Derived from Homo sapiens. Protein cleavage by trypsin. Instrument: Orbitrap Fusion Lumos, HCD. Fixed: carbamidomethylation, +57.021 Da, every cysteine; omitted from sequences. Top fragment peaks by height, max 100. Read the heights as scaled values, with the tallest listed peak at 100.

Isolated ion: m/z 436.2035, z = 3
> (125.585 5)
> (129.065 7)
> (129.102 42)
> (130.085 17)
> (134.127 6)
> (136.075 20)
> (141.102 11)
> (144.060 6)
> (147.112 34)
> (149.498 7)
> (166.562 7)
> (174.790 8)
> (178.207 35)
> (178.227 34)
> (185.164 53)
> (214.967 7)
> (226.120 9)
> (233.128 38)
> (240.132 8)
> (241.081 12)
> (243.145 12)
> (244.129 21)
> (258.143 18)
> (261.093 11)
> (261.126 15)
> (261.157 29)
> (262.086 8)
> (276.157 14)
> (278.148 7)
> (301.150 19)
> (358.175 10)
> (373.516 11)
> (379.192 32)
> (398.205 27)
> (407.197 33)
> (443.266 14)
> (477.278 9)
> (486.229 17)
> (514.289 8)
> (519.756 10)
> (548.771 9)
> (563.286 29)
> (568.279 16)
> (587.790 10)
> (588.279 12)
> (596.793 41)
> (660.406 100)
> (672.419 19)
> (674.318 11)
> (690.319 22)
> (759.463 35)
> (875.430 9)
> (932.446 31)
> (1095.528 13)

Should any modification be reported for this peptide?
Yes. The peptide carries the following: a diglycine remnant of ubiquitin on K1.

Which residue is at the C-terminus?
Residue: lysine (K).

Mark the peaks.
* 147.11 = y1+
* 276.16 = y2+
* 407.20 = y3+
* 563.29 = y5+
* 358.18 = b2+
* 486.23 = b3+
* 129.10 = y1-H2O+
* 130.09 = y1-NH3+
* 258.14 = y2-H2O+
* 674.32 = y6-H2O+

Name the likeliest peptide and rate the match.
- K[GG]DQEEGVMEK, 99%

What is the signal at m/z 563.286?
The ion observed at m/z 563.286 is y5+. It represents the last 5 residues (GVMEK), charge 1+.